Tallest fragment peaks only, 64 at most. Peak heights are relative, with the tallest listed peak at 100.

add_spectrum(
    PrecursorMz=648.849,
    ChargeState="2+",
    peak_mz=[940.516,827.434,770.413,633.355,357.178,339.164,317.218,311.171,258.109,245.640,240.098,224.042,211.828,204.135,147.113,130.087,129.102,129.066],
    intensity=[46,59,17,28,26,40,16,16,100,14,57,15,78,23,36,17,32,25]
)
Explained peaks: [(147.113, "y1"), (204.135, "y2"), (317.218, "y3"), (633.355, "y7"), (770.413, "y8"), (827.434, "y9"), (940.516, "y10"), (258.109, "b2"), (357.178, "b3"), (129.102, "y1-18"), (130.087, "y1-17"), (240.098, "b2-18"), (339.164, "b3-18")]
Peptide call: EQVIGHAASSLGK (confidence 0.99)
Elemental formula: C55H93N17O19; From protein: Putative endonuclease MutS2 (mutSB, P94545); Species: Bacillus subtilis; Measured neutral mass: 1295.683 Da; Order taken from the database: E1-Q2, A7-S10

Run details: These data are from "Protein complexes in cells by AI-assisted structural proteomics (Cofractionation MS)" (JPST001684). Origin (species): Bacillus subtilis subsp. subtilis str. 168. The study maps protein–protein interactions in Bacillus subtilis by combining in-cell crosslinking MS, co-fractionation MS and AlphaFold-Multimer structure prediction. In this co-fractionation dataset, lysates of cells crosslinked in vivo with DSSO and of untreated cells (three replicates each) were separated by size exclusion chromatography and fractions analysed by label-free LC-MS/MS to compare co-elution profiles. The sample: strain: 168. Digestion protease: trypsin. The experiment used Q Exactive as its mass spectrometer.